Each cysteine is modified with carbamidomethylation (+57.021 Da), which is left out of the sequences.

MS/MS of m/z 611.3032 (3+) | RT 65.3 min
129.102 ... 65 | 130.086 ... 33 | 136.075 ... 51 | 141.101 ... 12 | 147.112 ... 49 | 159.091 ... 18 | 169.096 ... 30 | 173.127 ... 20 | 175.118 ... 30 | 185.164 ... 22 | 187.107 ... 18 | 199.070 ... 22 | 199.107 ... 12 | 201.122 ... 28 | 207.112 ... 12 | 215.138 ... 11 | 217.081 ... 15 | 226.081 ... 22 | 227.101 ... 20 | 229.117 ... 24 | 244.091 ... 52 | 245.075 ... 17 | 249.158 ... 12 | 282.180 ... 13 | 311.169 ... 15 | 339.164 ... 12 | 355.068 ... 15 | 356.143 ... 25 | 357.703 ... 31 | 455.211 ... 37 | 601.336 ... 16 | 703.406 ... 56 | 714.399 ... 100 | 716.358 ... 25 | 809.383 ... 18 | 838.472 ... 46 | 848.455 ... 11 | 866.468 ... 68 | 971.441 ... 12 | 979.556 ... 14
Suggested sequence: KVEMIDEGSEPEEVIK (probable)
PTMs: none
Chemical formula: C78H130N18O30S
Precursor error: -2.4 ppm
Matched intensity: 35%
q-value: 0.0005
Source protein: Scinderin like a (scinla, A0A671V506)
Residues: 202-217
Cleavage: one end was not made by the enzyme
Fragment ions:
129.10 → y1-H2O
130.09 → y1-NH3
147.11 → y1
356.14 → internal EPE
357.70 → y6 2+
455.21 → internal PEEV
601.34 → b5
714.40 → y6
716.36 → b6
971.44 → b9-H2O

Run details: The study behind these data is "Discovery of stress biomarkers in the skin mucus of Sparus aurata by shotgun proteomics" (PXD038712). The sample was taken from Sparus aurata. The sample: material: skin mucus; treatment: hypoxia. The proteins had been digested by trypsin. Spectra from Q Exactive.